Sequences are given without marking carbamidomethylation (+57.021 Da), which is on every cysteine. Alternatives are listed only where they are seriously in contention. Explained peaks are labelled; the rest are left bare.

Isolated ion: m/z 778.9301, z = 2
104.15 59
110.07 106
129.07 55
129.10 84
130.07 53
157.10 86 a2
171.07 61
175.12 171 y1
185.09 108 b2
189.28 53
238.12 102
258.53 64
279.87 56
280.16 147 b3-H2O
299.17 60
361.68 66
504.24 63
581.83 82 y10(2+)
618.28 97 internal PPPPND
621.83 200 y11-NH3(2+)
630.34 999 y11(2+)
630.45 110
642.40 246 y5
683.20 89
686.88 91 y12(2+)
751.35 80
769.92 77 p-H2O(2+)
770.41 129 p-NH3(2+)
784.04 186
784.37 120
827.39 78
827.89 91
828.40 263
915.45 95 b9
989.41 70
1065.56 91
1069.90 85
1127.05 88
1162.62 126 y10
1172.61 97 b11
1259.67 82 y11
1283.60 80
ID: SPLPPPPNDTRPIR - 90%
Modified residues: none
Elemental formula: C69H113N21O20
Calculated mass: 1555.8471 Da
Precursor mass error: -0.9 ppm
Cleavages seen: 6 of 13
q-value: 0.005
Protein: NECAP PHear domain-containing protein (AXG93_4225s1270, A0A176WTF1)
Location: 211-224

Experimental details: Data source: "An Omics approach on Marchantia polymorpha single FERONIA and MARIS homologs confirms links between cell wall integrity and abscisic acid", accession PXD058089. Source organism: Marchantia polymorpha. The proteins underwent trypsin digestion. For these measurements the instrument was Q Exactive Plus and fragmentation was done by HCD.